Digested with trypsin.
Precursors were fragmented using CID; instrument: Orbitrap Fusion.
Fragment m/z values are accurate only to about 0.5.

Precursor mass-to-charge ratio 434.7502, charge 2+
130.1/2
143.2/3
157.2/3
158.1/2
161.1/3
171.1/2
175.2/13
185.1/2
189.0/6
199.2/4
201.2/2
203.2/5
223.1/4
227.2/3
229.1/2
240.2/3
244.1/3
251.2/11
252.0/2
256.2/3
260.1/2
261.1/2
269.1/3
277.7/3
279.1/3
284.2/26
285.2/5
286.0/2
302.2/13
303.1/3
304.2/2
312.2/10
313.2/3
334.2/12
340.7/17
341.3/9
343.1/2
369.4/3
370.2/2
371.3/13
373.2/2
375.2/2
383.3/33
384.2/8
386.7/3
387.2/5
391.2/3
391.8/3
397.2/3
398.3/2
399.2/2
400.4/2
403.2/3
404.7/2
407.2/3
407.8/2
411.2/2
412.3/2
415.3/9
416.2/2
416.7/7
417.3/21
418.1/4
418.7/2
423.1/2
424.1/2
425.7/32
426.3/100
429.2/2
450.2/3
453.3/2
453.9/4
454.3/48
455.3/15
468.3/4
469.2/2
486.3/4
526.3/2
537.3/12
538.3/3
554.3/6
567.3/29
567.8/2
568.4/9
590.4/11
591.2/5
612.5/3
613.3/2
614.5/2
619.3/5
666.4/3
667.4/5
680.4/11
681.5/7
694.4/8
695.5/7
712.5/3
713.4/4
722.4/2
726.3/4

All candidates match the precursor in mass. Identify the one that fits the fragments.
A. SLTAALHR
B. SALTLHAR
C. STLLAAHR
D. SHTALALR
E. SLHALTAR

Option: C; peptide: STLLAAHR. Matched b and y ion counts: 11 for A, 7 for B, 15 for C, 5 for D and 6 for E.

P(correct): 0.99
Annotation: y1 (175.2), y2 (312.2), y3 (383.3), y4 (454.3), y5 (567.3), y6 (680.4), y6++ (340.7), b3 (302.2), b4 (415.3), b5 (486.3), b7 (694.4), y1-H2O (157.2), b2-H2O (171.1), b3-H2O (284.2), b5-H2O (468.3), a2 (161.1), parent-H2O++ (425.7), y3 M+1 (384.2), b4 M+1 (416.2), y4 M+1 (455.3), b5-H2O M+1 (469.2)